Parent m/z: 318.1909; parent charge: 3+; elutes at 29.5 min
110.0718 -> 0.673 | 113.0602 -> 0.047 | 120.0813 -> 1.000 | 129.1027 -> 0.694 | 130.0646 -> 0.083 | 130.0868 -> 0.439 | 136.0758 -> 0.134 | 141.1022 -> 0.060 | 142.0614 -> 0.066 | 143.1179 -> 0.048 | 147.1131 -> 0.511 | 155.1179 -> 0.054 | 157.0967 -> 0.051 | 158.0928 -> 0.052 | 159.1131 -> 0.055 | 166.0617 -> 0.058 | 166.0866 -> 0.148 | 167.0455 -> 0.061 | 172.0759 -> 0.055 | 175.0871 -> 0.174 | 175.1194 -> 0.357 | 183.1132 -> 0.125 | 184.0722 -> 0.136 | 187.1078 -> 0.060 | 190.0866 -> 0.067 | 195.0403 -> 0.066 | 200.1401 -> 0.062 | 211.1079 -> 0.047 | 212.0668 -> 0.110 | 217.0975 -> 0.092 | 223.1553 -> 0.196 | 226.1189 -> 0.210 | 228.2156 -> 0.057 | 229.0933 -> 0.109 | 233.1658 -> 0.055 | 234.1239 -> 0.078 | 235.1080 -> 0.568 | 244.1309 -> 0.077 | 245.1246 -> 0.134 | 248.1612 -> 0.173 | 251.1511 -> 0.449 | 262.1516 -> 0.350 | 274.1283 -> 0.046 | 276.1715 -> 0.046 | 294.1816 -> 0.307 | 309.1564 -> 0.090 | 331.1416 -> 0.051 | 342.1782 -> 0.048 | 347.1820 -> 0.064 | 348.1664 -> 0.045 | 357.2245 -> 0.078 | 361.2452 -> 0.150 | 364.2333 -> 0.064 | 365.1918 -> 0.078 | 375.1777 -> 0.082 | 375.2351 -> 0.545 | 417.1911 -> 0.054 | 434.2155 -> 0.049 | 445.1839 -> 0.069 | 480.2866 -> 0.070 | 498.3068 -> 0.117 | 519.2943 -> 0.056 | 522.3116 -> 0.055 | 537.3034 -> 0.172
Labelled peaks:
147.11  y1
248.16  y2
361.25  y3
498.31  y4
342.18  b3
129.10  y1-H2O
130.09  y1-NH3
211.11  b2-NH3
200.14  a2
364.23  internal LHL
365.19  internal NLH
110.07  immonium H
Match: LNNLHLTK (confidence 0.99)
Elemental formula: C42H73N13O12
Precursor neutral mass: 951.551 Da
Order not shown by the fragments: L1-N3

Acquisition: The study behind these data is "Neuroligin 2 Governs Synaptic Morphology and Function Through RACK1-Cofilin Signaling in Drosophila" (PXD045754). This sample is of Drosophila melanogaster origin. The peptides come from proteins digested with trypsin. Recorded with HCD fragmentation (instrument: Q Exactive).